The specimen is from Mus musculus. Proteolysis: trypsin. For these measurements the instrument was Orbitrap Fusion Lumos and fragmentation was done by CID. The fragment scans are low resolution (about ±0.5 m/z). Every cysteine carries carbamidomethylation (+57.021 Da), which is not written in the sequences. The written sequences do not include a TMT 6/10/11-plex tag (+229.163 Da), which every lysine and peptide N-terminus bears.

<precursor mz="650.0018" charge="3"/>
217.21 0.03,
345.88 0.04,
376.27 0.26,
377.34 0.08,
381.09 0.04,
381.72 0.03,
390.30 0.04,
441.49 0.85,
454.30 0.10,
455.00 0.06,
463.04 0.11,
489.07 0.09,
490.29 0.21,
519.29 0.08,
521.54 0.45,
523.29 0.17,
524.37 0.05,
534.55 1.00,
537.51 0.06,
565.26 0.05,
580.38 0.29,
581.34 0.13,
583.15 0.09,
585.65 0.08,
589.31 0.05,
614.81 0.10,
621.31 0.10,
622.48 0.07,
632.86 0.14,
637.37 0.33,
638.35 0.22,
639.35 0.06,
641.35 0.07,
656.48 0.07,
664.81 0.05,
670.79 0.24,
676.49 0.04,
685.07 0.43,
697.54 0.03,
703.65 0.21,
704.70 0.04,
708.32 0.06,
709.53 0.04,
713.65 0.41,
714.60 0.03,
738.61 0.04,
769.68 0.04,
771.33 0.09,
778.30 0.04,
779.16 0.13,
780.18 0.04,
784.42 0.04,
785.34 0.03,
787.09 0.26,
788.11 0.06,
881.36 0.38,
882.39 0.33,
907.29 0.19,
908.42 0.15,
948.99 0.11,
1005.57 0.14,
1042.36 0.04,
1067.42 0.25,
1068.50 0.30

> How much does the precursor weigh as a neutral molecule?
Using (m/z − 1.00728) × 3, the mass is 1946.984 Da.

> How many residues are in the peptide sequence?
Residues: 13.

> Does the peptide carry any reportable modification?
Yes, it is modified: oxidation on M1.

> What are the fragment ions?
376.27 y1, 377.34 y1 M+1, 441.49 y6²⁺, 454.30 b6²⁺, 490.29 b2-H2O, 521.54 y7²⁺, 523.29 y2, 524.37 y2 M+1, 534.55 b7²⁺, 580.38 y3, 581.34 y3 M+1, 583.15 b8²⁺, 621.31 b3, 637.37 y4, 656.48 b9²⁺, 685.07 b10²⁺, 708.32 b4, 713.65 b11²⁺, 779.16 b5, 780.18 b5 M+1, 784.42 y5, 787.09 b12²⁺, 881.36 y6, 907.29 b6, 1067.42 b7

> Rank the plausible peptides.
M[+15.9949]MLSAQCPFGGFK
ID confidence: 90%
Close rivals: MM[+15.9949]LSAQCPFGGFK (10%)
Positional isomers that this scan does not fully resolve.

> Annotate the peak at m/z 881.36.
Ion y6 is the peak at m/z 881.36: the last 6 residues (PFGGFK), charge 1+.